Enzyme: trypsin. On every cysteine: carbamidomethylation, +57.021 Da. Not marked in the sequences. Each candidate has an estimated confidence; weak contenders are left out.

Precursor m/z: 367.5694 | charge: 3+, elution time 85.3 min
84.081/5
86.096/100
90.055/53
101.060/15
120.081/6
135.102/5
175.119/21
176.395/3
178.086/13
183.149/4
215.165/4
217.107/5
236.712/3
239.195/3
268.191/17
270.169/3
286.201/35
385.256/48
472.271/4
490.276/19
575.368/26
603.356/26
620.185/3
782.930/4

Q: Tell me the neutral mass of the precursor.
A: 1099.686 Da, which is the difference m/z − 1.00728 multiplied by 3.

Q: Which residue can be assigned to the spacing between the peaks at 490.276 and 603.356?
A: That is a gap of 113.080, so it matches leucine or isoleucine (L/I) (residue mass 113.084).

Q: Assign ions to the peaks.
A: 86.096 -> Imm-L/I; 385.256 -> y3; 603.356 -> b5; 575.368 -> a5; 175.119 -> y1; 490.276 -> b4; 120.081 -> b2-NH3++; 472.271 -> b4-H2O

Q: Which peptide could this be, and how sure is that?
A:
#1 RVFSLLPLR [near certain, 98%]

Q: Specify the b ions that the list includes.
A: b4 and b5.

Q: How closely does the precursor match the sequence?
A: Calc. m/z 367.5695, error -0.2 ppm.

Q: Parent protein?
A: Oxidoreductase (AM496_06840, A0ABD4B4F4, Helicobacter pylori), residues 122 to 130 (not unique: other genes encoding it, 35).

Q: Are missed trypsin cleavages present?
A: It contains 1, located after R1.